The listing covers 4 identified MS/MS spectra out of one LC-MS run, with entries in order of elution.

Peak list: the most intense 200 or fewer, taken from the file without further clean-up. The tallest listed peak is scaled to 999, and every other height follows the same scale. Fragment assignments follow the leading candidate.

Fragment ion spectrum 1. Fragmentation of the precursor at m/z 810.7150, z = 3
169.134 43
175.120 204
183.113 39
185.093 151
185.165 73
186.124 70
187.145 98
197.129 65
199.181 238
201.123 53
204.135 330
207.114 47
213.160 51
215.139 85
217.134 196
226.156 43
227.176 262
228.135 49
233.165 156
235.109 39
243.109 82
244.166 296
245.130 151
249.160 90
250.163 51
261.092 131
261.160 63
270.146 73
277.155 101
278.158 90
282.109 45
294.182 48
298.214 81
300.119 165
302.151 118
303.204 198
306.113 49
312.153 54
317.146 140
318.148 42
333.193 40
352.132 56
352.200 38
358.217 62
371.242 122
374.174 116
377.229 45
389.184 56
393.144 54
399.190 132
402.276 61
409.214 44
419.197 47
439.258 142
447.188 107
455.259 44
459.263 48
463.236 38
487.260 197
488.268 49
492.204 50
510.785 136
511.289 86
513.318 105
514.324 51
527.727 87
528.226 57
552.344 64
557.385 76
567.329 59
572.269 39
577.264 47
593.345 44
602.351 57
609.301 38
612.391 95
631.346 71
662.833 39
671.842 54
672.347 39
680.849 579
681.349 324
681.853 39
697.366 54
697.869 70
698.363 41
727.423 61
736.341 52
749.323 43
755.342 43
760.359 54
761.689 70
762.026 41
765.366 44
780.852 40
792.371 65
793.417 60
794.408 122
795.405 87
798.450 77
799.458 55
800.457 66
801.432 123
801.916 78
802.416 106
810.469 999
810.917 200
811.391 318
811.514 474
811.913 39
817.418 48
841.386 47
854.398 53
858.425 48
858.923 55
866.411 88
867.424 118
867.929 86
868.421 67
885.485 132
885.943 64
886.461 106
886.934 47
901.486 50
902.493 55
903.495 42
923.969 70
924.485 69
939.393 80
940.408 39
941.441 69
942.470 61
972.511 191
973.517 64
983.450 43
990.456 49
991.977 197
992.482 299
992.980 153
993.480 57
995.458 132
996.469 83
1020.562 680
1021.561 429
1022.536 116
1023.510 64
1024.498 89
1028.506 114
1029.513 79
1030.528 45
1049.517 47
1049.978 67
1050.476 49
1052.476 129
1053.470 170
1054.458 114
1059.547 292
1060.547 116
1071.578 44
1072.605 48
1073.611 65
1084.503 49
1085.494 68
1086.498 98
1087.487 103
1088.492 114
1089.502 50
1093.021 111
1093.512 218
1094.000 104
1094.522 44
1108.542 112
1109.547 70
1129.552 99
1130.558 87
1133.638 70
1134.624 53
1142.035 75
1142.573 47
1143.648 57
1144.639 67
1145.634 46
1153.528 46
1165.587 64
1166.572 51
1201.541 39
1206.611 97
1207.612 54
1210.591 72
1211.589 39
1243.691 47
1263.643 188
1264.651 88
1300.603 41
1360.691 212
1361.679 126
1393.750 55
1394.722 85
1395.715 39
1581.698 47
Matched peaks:
y2-H2O: 186.12
y2: 204.14
a2: 217.13
b2: 245.13
y3: 303.20
y4: 402.28
a4: 419.20
b4: 447.19
y6: 631.35
y7: 794.41
y7 M+1: 795.41
y16^2: 885.94
y18-NH3^2: 983.45
y18^2: 991.98
y18^2 M+1: 992.48
y18^2 M+2: 992.98
y18^2 M+3: 993.48
y9: 1028.51
y9 M+1: 1029.51
y20-NH3^2: 1084.50
y20^2: 1093.02
y10: 1129.55
y10 M+1: 1130.56
b21^2: 1142.04
b12: 1300.60
Rank 1: FPSDPDDRAEAVTSFYNDVVGK isolated at M+1
Match probability: 0.99
Share of listed intensity explained: 14%; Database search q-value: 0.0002; Source protein: Staphylococcal nuclease domain-containing protein 1 (Tudor-SN, D9N4J4)

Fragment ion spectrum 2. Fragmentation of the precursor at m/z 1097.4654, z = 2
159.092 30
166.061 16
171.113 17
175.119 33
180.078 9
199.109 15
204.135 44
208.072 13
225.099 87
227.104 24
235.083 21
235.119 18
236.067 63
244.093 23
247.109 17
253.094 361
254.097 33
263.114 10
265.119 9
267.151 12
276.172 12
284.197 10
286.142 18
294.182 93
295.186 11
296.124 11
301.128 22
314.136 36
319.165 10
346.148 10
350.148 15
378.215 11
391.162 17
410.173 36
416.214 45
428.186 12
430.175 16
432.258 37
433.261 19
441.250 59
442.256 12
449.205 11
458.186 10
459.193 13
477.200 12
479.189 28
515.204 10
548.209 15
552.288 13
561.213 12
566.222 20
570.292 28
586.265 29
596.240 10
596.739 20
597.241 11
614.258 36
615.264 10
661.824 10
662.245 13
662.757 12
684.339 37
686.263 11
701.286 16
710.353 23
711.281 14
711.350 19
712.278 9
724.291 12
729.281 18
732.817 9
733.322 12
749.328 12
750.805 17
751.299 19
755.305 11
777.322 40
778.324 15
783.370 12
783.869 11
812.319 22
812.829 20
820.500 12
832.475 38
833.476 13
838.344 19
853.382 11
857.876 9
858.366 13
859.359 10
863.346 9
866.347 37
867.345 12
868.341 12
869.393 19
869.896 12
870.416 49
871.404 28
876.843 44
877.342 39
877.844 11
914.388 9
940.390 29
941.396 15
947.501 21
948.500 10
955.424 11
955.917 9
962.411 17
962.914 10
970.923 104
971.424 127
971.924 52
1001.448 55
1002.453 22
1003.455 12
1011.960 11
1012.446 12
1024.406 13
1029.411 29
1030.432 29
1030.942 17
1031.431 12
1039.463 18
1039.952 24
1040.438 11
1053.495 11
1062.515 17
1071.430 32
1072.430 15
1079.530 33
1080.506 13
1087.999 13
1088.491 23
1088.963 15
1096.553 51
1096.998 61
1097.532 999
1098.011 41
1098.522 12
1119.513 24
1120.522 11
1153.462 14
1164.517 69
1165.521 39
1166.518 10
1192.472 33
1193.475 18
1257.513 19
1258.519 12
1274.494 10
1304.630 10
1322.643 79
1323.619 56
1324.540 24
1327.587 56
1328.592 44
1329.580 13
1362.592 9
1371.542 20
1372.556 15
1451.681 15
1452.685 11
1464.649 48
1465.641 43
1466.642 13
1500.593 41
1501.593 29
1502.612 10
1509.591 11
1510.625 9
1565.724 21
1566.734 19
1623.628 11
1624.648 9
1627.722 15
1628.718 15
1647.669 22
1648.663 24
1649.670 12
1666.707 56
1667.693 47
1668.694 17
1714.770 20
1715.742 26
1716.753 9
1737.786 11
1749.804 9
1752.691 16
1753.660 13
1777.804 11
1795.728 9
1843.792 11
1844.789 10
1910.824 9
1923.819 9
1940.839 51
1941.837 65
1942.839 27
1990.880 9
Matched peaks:
Imm-W: 159.09
int(PE-CO): 199.11
a2: 225.10
int(PE): 227.10
b2-H2O: 235.08
int(HP): 235.12
int(NE): 244.09
b2: 253.09
b2 M+1: 254.10
y2-H2O: 276.17
y2: 294.18
y2 M+1: 295.19
int(PES-H2O): 296.12
int(YH): 301.13
int(PES): 314.14
b3: 350.15
int(NEF): 391.16
int(WNE): 430.18
y3: 441.25
y3 M+1: 442.26
int(PESY): 477.20
b4: 479.19
b8^2: 515.20
b5-H2O: 548.21
y4-H2O: 552.29
int(MWNE): 561.21
b5: 566.22
y4: 570.29
b9^2: 596.74
b9^2 M+1: 597.24
int(PESYH): 614.26
int(PESYH) M+1: 615.26
y5: 684.34
b6-H2O: 711.28
b6-H2O M+1: 712.28
b6: 729.28
y10^2: 732.82
y10^2 M+1: 733.32
b11^2: 755.31
int(PESYHY): 777.32
int(PESYHY) M+1: 778.32
b12^2: 812.32
y6-NH3: 853.38
y12^2: 857.88
b7: 866.35
b7 M+1: 867.35
y6: 870.42
b13^2: 876.84
b13^2 M+1: 877.34
b13^2 M+2: 877.84
y14-NH3^2: 962.41
y14-NH3^2 M+1: 962.91
y14^2: 970.92
y14^2 M+1: 971.42
y14^2 M+2: 971.92
y7: 1001.45
y7 M+1: 1002.45
y7 M+2: 1003.46
b8: 1029.41
y15^2: 1039.46
y8: 1164.52
y8 M+1: 1165.52
y8 M+2: 1166.52
b9: 1192.47
b9 M+1: 1193.48
y9: 1327.59
y9 M+1: 1328.59
y10: 1464.65
y10 M+1: 1465.64
y10 M+2: 1466.64
b11: 1509.59
b12: 1623.63
y11: 1627.72
y11 M+1: 1628.72
b13: 1752.69
y13: 1843.79
y13 M+1: 1844.79
y14-NH3: 1923.82
y14: 1940.84
y14 M+1: 1941.84
y14 M+2: 1942.84
Rank 1: DHPESYHYYMWNEFFK isolated at M+1
Match probability: 0.99
Share of listed intensity explained: 44%; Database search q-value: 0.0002

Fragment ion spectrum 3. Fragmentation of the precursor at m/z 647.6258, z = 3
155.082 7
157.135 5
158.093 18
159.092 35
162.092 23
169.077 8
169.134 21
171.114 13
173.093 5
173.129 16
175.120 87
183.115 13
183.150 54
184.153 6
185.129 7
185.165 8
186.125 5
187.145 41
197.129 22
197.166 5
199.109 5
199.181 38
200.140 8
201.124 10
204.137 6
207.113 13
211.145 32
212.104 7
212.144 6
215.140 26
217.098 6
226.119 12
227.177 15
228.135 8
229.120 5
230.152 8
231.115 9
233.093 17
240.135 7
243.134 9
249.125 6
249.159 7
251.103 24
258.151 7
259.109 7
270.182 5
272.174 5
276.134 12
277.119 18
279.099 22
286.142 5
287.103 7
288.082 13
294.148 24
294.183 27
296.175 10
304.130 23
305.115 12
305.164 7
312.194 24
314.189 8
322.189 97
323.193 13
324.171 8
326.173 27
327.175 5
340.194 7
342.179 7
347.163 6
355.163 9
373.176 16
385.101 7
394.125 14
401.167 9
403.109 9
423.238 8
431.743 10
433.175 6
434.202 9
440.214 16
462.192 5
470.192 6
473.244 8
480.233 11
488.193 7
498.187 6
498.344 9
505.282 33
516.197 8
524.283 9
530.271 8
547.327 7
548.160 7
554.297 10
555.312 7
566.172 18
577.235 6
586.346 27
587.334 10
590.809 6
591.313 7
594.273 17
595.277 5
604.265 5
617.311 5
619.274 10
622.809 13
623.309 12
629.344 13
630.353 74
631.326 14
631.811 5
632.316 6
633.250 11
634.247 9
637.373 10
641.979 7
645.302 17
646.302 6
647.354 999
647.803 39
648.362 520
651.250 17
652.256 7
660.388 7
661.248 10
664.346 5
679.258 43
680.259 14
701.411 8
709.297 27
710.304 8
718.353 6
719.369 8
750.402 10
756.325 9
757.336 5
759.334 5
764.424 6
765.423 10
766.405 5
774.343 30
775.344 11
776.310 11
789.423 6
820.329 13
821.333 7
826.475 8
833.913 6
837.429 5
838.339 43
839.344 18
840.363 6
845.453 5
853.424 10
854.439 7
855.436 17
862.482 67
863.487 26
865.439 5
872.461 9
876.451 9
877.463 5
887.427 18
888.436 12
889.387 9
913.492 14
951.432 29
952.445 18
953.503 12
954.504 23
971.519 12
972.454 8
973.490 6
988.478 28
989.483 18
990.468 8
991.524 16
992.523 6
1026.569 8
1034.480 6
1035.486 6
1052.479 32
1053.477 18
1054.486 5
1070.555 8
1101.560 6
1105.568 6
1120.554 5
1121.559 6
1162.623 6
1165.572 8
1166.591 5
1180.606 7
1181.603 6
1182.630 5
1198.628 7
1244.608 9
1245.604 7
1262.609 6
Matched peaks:
Imm-W: 159.09
y2-CH4SO: 230.15
a2: 251.10
y2-NH3: 277.12
b2: 279.10
int(N(deam)GI): 286.14
int(DN(deam)G): 288.08
y2: 294.15
int(PLT-H2O): 294.18
int(PLT): 312.19
b3: 394.13
int(DN(deam)GI): 401.17
int(DDN(deam)G): 403.11
y3: 480.23
y4-CH4SO: 530.27
b5-H2O: 548.16
b5: 566.17
y4-NH3: 577.24
y4: 594.27
y4 M+1: 595.28
y10-H2O^2: 622.81
y10-H2O^2 M+1: 623.31
y10^2: 631.81
y10^2 M+1: 632.32
y5-CH4SO: 645.30
y5-CH4SO M+1: 646.30
b6-H2O: 661.25
b6: 679.26
b6 M+1: 680.26
y5: 709.30
y5 M+1: 710.30
y6-CH4SO: 774.34
y6-CH4SO M+1: 775.34
b7: 776.31
y6-H2O: 820.33
y6-H2O M+1: 821.33
y6: 838.34
y6 M+1: 839.34
y7-CH4SO: 887.43
y7-CH4SO M+1: 888.44
b8: 889.39
y7: 951.43
y8-CH4SO: 988.48
y8-CH4SO M+1: 989.48
y8-H2O: 1034.48
y8-H2O M+1: 1035.49
y8: 1052.48
y8 M+1: 1053.48
y8 M+2: 1054.49
y9-CH4SO: 1101.56
y9: 1165.57
y10-H2O: 1244.61
y10-H2O M+1: 1245.60
y10: 1262.61
Rank 1: YDDN(deam)GIPLTLEDNWM(ox)K
Match probability: 0.95
Share of listed intensity explained: 20%; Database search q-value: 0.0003

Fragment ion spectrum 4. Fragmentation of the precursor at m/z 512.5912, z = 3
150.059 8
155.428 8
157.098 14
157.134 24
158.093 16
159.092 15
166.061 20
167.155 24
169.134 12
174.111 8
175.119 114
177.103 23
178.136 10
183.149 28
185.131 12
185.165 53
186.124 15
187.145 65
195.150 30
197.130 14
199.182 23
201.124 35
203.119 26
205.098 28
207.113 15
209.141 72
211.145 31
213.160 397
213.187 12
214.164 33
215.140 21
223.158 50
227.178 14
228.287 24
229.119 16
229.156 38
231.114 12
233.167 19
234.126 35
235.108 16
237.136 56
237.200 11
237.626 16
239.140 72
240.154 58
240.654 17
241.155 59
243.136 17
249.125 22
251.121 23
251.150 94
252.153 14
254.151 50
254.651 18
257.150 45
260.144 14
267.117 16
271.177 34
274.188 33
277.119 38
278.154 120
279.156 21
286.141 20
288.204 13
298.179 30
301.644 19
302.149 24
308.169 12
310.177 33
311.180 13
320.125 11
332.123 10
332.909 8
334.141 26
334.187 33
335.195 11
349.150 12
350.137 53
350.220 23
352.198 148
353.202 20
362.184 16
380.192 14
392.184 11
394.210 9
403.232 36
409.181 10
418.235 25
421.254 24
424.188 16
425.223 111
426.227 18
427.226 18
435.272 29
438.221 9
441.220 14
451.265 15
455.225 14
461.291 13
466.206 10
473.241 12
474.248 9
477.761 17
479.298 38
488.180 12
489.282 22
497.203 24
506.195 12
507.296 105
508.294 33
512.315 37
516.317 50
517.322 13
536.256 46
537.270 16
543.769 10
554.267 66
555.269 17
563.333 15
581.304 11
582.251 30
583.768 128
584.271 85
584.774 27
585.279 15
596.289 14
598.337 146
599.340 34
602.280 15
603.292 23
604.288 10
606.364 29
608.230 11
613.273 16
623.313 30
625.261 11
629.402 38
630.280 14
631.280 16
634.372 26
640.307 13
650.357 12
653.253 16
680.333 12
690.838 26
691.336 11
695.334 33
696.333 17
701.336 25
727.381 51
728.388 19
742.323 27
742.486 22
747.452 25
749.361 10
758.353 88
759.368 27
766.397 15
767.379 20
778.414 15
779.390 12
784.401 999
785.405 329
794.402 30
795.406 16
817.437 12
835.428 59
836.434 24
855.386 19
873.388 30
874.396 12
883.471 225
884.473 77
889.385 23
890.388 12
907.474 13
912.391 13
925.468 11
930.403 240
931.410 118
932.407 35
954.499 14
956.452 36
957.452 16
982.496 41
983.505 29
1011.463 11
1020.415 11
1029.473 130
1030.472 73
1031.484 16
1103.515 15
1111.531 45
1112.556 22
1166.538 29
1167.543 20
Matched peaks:
a2: 229.16
b2-H2O: 239.14
b4^2: 254.15
b4^2 M+1: 254.65
b2: 257.15
y2-H2O: 260.14
y2: 278.15
y2 M+1: 279.16
int(DGF): 320.13
int(GFE): 334.14
int(TLH-H2O): 334.19
int(LHV): 350.22
int(TLH): 352.20
int(TLH) M+1: 353.20
int(FEF): 424.19
y3: 425.22
y3 M+1: 426.23
int(TLHV): 451.27
a4: 479.30
b4-H2O: 489.28
b4: 507.30
y4-H2O: 536.26
y4: 554.27
y4 M+1: 555.27
y10^2: 583.77
y10^2 M+1: 584.27
y10^2 M+2: 584.77
y10^2 M+3: 585.28
b5: 606.36
y11^2: 640.31
y12^2: 690.84
y12^2 M+1: 691.34
b12^2: 695.33
y5: 701.34
y6: 758.35
b7: 778.41
b8-H2O: 817.44
b8: 835.43
b8 M+1: 836.43
y7-H2O: 855.39
y7: 873.39
y7 M+1: 874.40
y8-H2O: 912.39
y8: 930.40
y8 M+1: 931.41
y8 M+2: 932.41
b9: 982.50
b9 M+1: 983.51
y9-H2O: 1011.46
y9: 1029.47
y9 M+1: 1030.47
y9 M+2: 1031.48
b10: 1111.53
y10: 1166.54
y10 M+1: 1167.54
Rank 1: (ac)-LTLHVGDGFEFMK
Match probability: 0.85
Share of listed intensity explained: 33%; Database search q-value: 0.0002

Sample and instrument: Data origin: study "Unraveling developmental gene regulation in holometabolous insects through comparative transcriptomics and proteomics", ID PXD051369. The material is from Bombyx mori. Conditions of this sample: material: whole animal; time: pupa, day 3 post-pupation; stage: pupa. Peptides were generated by digestion with trypsin. Fragment spectra were generated by HCD and measured on Orbitrap Exploris 480.